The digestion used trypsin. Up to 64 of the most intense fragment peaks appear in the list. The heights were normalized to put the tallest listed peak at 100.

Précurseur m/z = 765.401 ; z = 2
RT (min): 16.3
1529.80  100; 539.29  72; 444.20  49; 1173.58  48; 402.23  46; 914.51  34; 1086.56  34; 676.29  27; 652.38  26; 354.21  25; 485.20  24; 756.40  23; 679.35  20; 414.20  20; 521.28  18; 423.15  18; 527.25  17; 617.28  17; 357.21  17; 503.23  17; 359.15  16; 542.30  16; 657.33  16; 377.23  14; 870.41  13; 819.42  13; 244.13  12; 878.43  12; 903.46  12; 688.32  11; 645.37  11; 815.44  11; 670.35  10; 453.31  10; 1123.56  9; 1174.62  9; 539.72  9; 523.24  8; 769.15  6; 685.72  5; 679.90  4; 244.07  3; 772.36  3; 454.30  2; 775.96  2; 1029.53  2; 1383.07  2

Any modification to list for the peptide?
None to report.

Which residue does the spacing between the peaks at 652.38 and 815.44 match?
The spacing comes out at 163.06. That corresponds to tyrosine (Y), residue mass 163.06.

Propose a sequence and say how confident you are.
1. TAAISGDVYIHPSAK, probability 99%

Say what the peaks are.
244.13 b3; 357.21 b4; 359.15 internal-SGDV; 402.23 y4; 521.28 y5-H2O; 539.29 y5; 652.38 y6; 670.35 y13-H2O(2+); 679.35 y13(2+); 756.40 precursor-H2O(2+); 815.44 y7; 878.43 b9; 914.51 y8; 1029.53 y9; 1086.56 y10; 1173.58 y11; 1529.80 precursor